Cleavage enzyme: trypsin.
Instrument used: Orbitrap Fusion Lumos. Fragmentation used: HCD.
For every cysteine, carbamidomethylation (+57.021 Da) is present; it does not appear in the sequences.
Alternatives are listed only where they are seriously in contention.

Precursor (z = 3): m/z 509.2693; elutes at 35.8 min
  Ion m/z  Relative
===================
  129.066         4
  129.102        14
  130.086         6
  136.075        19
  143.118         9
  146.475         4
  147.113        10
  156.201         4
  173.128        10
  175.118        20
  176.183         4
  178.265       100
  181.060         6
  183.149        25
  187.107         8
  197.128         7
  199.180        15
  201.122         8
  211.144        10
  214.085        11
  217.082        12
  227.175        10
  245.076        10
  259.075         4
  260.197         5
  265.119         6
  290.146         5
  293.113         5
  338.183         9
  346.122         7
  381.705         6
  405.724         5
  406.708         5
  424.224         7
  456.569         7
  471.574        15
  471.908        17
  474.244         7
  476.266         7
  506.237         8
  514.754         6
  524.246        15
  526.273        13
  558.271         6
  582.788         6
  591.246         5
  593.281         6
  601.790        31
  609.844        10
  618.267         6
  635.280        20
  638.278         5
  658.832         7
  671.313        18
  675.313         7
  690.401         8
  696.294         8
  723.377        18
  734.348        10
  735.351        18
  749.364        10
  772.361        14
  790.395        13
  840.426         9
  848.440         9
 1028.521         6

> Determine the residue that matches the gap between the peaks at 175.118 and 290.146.
The spacing comes out at 115.028. That corresponds to aspartate (D), residue mass 115.027.

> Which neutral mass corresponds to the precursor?
The neutral mass is 1524.786 Da, from (m/z − 1.00728) × 3.

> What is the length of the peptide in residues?
The peptide is 14 residues long.

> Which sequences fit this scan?
LPISSSTSNLHVDR (confidence 99%)

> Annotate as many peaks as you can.
175.118 -> y_1 +R | 290.146 -> y_2 +D | 526.273 -> y_4 +HV | 840.426 -> y_7 +SNL | 1028.521 -> y_9 +ST | 514.754 -> y_9²⁺ | 558.271 -> y_10²⁺ +S | 601.790 -> y_11²⁺ +S | 471.574 -> y_13³⁺ +PI | 211.144 -> b_2 +LP | 593.281 -> y_11-NH3²⁺ | 183.149 -> a_2 | 471.908 -> y_13³⁺ isotope
Apparently also in the isolation window: VKEGM[+15.9949]NIVEAMER [z=3] - 506.237 -> y_4 | 635.280 -> y_5 | 675.313 -> b_6 | 734.348 -> y_6